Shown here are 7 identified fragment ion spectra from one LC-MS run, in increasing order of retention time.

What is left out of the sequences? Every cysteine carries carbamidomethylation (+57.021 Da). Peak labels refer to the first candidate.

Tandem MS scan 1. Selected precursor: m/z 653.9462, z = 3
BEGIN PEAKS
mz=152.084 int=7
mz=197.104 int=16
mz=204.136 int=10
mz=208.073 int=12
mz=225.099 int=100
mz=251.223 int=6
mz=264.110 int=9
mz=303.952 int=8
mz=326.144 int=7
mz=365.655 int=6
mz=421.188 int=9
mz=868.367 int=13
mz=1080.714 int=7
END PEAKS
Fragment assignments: 204.14 y2, 421.19 y4, 868.37 y15^2+, 225.10 b2, 326.14 b3, 197.10 a2
Proposed peptide: SHTGDRPYQCEHAGCGK
How sure: high
Formula: C78H118N28O28S2; Mass error: +2.9 ppm; Protein: Zinc finger protein 143 (ZNF143, P52747); Observed mass: 1958.817 Da

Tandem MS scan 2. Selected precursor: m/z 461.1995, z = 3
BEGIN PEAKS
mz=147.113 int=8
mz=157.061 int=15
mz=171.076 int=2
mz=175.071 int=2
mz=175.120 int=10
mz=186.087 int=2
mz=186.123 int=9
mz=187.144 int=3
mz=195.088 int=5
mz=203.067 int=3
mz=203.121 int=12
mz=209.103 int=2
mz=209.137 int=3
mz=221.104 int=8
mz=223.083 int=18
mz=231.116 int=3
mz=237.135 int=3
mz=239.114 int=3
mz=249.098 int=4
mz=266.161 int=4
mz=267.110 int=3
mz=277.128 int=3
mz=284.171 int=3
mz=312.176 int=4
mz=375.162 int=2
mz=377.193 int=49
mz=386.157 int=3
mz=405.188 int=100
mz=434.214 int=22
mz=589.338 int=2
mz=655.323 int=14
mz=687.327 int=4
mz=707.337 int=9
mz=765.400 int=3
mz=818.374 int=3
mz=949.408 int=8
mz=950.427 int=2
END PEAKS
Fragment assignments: 147.11 y1, 284.17 y2, 687.33 y5, 818.37 y6, 949.41 y7, 203.07 b2, 266.16 y2-18, 175.07 a2
Proposed peptide: SDMVMMHEHHK
How sure: high
Formula: C56H88N18O17S3; Mass error: +2.1 ppm; Protein: Peptidyl-glycine alpha-amidating monooxygenase (PAM, P19021); Observed mass: 1380.577 Da

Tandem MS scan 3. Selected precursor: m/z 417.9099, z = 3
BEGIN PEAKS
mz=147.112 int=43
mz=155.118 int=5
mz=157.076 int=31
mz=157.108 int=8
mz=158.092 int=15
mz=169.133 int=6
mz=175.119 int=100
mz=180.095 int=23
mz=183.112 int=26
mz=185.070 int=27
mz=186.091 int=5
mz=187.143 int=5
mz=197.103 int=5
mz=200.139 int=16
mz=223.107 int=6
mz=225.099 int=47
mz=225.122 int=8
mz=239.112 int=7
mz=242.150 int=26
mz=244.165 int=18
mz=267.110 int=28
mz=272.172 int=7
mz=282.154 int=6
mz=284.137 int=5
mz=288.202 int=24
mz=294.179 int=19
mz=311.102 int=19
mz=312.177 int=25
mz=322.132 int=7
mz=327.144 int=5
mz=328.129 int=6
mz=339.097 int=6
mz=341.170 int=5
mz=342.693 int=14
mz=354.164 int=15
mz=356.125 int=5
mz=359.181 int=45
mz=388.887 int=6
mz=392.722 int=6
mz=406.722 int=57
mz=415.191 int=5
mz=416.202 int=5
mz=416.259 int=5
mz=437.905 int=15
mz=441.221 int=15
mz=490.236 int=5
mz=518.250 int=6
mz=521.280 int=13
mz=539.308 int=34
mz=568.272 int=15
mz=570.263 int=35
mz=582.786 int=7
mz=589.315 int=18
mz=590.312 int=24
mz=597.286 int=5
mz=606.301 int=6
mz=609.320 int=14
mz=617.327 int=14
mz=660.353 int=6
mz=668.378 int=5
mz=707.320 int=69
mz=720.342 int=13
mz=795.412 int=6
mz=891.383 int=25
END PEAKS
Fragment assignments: 147.11 y1, 415.19 b3, 342.69 b5^2+, 406.72 b6^2+, 539.31 y9-18^2+, 795.41 b6-17
Proposed peptide: REELRQPPVK
How sure: high
Formula: C54H94N18O16; Mass error: -1.3 ppm; Protein: DDB1- and CUL4-associated factor 6 (DCAF6, Q58WW2); Observed mass: 1250.708 Da

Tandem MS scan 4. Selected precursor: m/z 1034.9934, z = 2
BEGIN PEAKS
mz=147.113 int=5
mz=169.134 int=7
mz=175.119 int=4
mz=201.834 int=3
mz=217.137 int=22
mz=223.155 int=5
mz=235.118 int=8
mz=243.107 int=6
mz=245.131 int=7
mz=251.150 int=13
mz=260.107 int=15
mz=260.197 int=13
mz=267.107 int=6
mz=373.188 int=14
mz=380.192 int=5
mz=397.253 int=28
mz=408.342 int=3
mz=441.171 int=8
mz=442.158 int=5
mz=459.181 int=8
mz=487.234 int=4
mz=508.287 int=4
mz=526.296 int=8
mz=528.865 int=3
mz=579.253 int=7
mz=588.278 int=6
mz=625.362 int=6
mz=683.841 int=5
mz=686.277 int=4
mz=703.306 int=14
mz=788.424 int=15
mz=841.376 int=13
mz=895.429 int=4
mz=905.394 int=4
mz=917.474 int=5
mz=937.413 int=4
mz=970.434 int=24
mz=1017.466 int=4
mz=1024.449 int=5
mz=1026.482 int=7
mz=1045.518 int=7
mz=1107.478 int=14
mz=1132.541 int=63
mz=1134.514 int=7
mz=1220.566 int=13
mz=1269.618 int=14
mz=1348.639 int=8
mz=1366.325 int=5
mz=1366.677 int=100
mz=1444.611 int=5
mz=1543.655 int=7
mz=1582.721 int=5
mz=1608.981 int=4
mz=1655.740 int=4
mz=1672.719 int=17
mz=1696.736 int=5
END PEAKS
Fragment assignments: 147.11 y1, 260.20 y2, 397.25 y3, 526.30 y4, 625.36 y5, 788.42 y6, 917.47 y7, 1045.52 y8, 1132.54 y9, 1269.62 y10, 1366.68 y11, 683.84 y11^2+, 1582.72 y13, 245.13 b2, 373.19 b3, 487.23 b4, 588.28 b5, 703.31 b6, 937.41 b8, 1024.45 b9, 1444.61 b12, 1543.66 b13, 1672.72 b14, 905.39 b15^2+, 508.29 y4-18, 1348.64 y11-18, 686.28 b6-17, 1134.51 b10-18, 217.14 a2, 1026.48 precursor-17^2+, 223.16 internal HL-28, 235.12 internal PH, 243.11 internal QN, 251.15 internal HL, 260.11 internal MQ, 267.11 internal EH, 380.19 internal EHL, 459.18 internal QNTD, 579.25 internal PHSQE
Proposed peptide: IMQNTDPHSQEYVEHLK
How sure: very high
Formula: C89H137N25O30S; Mass error: +1.9 ppm; Observed mass: 2067.972 Da

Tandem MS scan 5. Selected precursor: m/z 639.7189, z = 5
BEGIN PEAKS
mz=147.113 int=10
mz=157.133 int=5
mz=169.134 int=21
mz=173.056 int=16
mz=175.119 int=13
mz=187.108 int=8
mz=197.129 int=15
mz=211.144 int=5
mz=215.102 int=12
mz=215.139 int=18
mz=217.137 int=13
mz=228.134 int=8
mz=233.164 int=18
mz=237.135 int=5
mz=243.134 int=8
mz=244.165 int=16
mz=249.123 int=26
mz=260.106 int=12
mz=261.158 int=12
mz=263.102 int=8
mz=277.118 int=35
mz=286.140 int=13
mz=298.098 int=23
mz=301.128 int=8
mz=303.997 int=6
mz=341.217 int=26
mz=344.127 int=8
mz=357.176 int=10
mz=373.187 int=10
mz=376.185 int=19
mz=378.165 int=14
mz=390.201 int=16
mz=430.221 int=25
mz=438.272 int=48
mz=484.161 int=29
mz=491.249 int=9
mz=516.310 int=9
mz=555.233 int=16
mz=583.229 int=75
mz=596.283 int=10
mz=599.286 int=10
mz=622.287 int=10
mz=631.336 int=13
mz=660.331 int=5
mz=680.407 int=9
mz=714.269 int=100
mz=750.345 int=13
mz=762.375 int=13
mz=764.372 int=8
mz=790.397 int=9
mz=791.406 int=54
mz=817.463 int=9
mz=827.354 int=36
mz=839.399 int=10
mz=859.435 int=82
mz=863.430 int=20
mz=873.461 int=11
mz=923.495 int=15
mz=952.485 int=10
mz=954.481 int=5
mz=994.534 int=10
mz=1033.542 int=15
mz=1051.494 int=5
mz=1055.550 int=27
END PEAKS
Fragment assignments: 147.11 y1, 244.17 y2, 341.22 y3, 438.27 y4, 680.41 y6, 817.46 y7, 1033.54 y9, 954.48 y16^2+, 660.33 y17^3+, 298.10 b2, 484.16 b4, 583.23 b5, 714.27 b6, 827.35 b7, 750.35 b19^3+, 555.23 a5, 286.14 internal GEV, 390.20 internal IFE
Proposed peptide: HCGEVMIFELAYHVQSFLSEHNKPPPK
How sure: very high
Formula: C145H216N38O40S2; Mass error: +3.2 ppm; Protein: eIF-2-alpha kinase GCN2 (EIF2AK4, Q9P2K8); Observed mass: 3193.558 Da

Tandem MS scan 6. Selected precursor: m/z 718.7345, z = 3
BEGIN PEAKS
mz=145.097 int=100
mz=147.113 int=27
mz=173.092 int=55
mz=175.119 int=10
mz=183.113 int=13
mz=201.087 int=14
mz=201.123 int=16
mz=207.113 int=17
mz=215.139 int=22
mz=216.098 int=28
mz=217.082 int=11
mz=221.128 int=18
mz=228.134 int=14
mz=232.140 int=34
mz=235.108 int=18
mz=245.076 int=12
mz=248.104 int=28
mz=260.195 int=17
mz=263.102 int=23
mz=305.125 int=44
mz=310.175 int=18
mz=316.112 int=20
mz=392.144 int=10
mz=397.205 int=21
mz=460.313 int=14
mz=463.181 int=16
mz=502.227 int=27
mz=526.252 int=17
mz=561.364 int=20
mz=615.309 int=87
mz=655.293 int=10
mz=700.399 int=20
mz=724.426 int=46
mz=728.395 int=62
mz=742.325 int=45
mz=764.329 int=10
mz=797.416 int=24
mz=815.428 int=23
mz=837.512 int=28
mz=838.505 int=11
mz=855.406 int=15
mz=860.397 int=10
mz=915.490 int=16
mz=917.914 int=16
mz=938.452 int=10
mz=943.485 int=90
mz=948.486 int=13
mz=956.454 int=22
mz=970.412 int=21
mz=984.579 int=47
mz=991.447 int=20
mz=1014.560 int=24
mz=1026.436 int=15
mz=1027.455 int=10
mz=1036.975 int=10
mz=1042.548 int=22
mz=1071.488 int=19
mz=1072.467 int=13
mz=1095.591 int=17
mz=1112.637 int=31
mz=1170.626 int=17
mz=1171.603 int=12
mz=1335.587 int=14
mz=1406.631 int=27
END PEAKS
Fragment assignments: 147.11 y1, 260.20 y2, 460.31 y4, 561.36 y5, 724.43 y6, 837.51 y7, 984.58 y8, 1112.64 y9, 502.23 b4, 615.31 b5, 728.40 b6, 815.43 b7, 943.49 b8, 1042.55 b9, 797.42 b13^2+, 700.40 a6, 915.49 a8, 1014.56 a9
Proposed peptide: RSEELLSQVQFLYTSLLK
How sure: very high
Formula: C98H160N24O30; Mass error: +3.9 ppm; Protein: Centrosomal protein of 55 kDa (CEP55, Q53EZ4); Observed mass: 2153.182 Da

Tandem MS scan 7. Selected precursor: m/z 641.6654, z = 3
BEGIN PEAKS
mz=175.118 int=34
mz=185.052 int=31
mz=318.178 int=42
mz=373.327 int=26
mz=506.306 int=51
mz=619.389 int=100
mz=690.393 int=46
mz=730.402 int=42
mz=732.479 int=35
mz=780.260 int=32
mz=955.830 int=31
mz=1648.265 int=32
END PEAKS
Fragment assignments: 175.12 y1, 506.31 y4, 619.39 y5, 732.48 y6, 780.26 b6
Proposed peptide: QCFDDNLANLLLAFLR
How sure: high
Formula: C86H135N23O25S; Mass error: +1.2 ppm; Protein: Three-prime repair exonuclease 1 (TREX1, Q9NSU2); Observed mass: 1921.974 Da

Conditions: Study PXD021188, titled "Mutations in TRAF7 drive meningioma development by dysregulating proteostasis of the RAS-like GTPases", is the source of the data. Biological source: Homo sapiens. Tryptic digests of meningeal cells; about 3 µg peptides on an Ultimate 3000 RSLCnano with in-house C18 column and 140 min gradient, coupled to a Q Exactive HF; data-dependent top-16 acquisition, positive mode, HCD. Recorded for this sample: material: primary meningeal cells; extract: tryptic digest, total proteome. Digestion protease: trypsin. Spectra were acquired on Q Exactive HF.